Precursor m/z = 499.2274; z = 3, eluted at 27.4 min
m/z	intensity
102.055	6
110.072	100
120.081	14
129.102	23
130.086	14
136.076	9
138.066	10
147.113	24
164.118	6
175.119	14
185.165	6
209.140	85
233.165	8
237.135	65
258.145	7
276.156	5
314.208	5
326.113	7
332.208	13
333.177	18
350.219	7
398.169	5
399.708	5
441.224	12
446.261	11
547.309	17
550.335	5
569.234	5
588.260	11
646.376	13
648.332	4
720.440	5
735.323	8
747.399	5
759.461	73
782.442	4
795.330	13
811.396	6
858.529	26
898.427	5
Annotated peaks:
- y1, 175.119
- y2, 326.113
- y4, 569.234
- y6, 795.330
- y6²⁺, 398.169
- b4, 441.224
- b5, 588.260
- imm. E, 102.055
- imm. H, 110.072
- imm. F, 120.081
Suggested sequence: HFVGM[Oxidation]LPEKDC[Trioxidation]R
Confidence: 70%
Close rivals: nothing close
Observed mass: 1494.660 Da

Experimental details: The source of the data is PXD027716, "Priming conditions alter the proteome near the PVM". Sample: Mus musculus. The proteins were cleaved with trypsin. Spectra were recorded on Q Exactive HF using HCD fragmentation.